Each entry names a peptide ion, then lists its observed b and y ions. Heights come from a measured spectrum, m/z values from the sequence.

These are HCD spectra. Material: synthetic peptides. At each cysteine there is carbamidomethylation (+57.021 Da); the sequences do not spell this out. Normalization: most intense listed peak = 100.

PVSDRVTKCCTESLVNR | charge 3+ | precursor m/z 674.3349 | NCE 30
175.119	29	y1
197.128	24	b2
289.162	10	y2
388.230	14	y3
442.253	10	b8++
501.314	14	y4
522.269	19	b9++
555.289	10	b5
569.753	10	y9++
588.346	48	y5
602.284	10	b10++
633.800	5	y10++
652.808	10	b11++
654.357	10	b6
717.389	29	y6
755.405	10	b7
811.909	14	y13++
818.437	33	y7
869.422	10	y14++
883.500	19	b8
912.938	100	y15++
962.472	38	y16++
978.467	24	y8
1138.498	14	y9

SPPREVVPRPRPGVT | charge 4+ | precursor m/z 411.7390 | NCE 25
185.092	4	b2
440.262	2	y8++
487.288	100	y13+++
519.639	23	y14+++

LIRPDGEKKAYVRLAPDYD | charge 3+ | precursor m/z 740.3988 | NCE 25
297.108	14	y2
509.188	43	y4
519.309	43	b9++
554.827	29	b10++
595.356	14	b5
636.359	14	b11++
655.841	29	y11++
719.888	29	y12++
781.420	29	b7
812.920	14	y14++
856.004	100	b15++
909.515	29	b8
962.044	57	b17++
1111.542	14	y9
1182.579	29	y10

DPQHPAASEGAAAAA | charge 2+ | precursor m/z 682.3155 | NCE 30
161.092	18	y2
232.129	7	y3
303.166	3	y4
341.146	1	b3
478.204	8	b4
495.717	30	b10++
531.236	77	b11++
566.755	100	b12++
602.273	46	b13++
637.792	11	b14++
646.294	3	b6
717.331	7	b7
718.337	2	y9
804.363	2	b8
933.406	4	b9
990.428	7	b10
1061.465	17	b11
1132.502	15	b12
1203.539	9	b13

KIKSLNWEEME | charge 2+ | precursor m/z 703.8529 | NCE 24
148.060	50	y1
242.186	17	b2
279.101	95	y2
370.281	16	b3
408.144	14	y3
457.313	2	b4
500.285	10	b8++
537.186	8	y4
564.806	92	b9++
570.397	16	b5
630.326	100	b10++
684.440	22	b6
723.265	10	y5
837.308	5	y6
870.520	19	b7
999.562	39	b8
1037.424	4	y8
1128.605	61	b9
1165.519	18	y9
1259.645	9	b10
1278.604	6	y10

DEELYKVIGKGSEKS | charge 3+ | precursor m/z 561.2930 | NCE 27
106.050	22	y1
245.077	89	b2
346.682	11	y7++
374.119	56	b3
487.203	22	b4
507.241	22	y5
516.806	22	y10++
598.338	67	y11++
654.880	56	y12++
692.357	33	y7
719.401	100	y13++
788.914	22	b14++
877.430	22	b7

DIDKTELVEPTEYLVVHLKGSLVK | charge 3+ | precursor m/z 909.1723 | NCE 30
147.113	53	y1
229.118	40	b2
246.181	26	y2
344.145	18	b3
359.265	4	y3
441.282	28	y8++
446.297	5	y4
472.240	23	b4
490.816	24	y9++
503.319	37	y5
540.350	11	y10++
573.288	45	b5
596.892	10	y11++
631.414	40	y6
678.424	16	y12++
685.838	13	b12++
702.330	38	b6
744.498	36	y7
767.370	13	b13++
815.415	54	b7
823.912	8	b14++
841.996	100	y15++
881.557	81	y8
906.517	54	y16++
914.483	62	b8
956.051	49	y17++
980.625	67	y9
991.509	6	b17++
1012.593	31	y18++
1043.526	46	b9
1048.052	7	b18++
1077.115	27	y19++
1079.693	49	y10
1127.638	44	y20++
1192.778	18	y11
1355.841	10	y12
1370.669	8	b12

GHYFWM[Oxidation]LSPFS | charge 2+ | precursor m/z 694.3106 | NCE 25
106.050	4	y1
195.088	4	b2
253.118	7	y2
350.171	100	y3
358.151	6	b3
419.671	11	b6++
437.203	17	y4
505.219	7	b4
519.729	9	b8++
568.255	12	b9++
641.789	8	b10++
691.299	8	b5
838.334	15	b6
951.418	22	b7
1038.450	66	b8

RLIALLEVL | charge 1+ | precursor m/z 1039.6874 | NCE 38
132.102	3	y1
231.170	8	y2
270.192	17	b2
383.277	8	b3
454.314	30	b4
567.398	27	b5
680.482	23	b6
809.524	100	b7
908.593	18	b8

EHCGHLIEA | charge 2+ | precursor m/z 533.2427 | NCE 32
219.098	32	y2
267.109	43	b2
311.114	38	b5++
367.656	68	b6++
424.198	31	b7++
445.266	25	y4
488.719	84	b8++
621.220	100	b5
734.304	94	b6
799.377	38	y7
847.388	47	b7

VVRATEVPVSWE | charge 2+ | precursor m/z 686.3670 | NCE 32
148.060	11	y1
334.140	34	y2
355.245	4	b3
378.224	4	b7++
421.172	14	y3
426.282	1	b4
426.751	15	b8++
476.285	2	b9++
519.801	2	b10++
617.293	30	y5
656.373	57	b6
716.361	2	y6
755.441	100	b7
852.494	3	b8
951.562	51	b9
1038.594	55	b10
1173.590	1	y10
1224.674	3	b11

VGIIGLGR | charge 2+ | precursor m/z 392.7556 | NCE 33
157.097	10	b2
175.119	24	y1
232.140	6	y2
258.169	2	y5++
270.181	14	b3
345.224	7	y3
402.246	100	y4
515.330	99	y5
628.414	15	y6
685.436	72	y7